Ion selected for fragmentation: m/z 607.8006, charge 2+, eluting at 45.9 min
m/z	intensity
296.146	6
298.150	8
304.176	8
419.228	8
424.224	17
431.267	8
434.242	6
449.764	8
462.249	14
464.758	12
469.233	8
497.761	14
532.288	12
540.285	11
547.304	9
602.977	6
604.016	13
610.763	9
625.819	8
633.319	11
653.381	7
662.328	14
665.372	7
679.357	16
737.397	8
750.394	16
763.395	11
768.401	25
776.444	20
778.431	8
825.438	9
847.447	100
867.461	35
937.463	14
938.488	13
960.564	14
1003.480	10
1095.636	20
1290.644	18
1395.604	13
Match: GYFPAFAAGWK
Match confidence: very strong
Close rivals: nothing close
Monoisotopic mass: 1213.5920 Da
Precursor error: -4.4 ppm
Share of listed intensity explained: 33%
Cleavages seen: 5 of 10
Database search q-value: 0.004
Source protein: TonB-linked outer membrane protein, SusC/RagA family (SAMN05444388_103166, A0A1M5KPX7)
Protein positions: 627-637
Protein's organism: Flavobacterium johnsoniae
Fragment ions:
m/z 847.447: y8
m/z 424.224: y8^2
m/z 679.357: y6
m/z 750.394: y7
m/z 662.328: y6-NH3
m/z 497.761: y9^2
m/z 532.288: y5

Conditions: Sample source (organism): Flavobacterium johnsoniae. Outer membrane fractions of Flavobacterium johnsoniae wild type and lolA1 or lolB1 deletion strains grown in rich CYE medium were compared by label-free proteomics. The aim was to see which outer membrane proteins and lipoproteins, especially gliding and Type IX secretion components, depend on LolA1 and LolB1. Digestion protease: trypsin. MS/MS acquired on timsTOF Pro.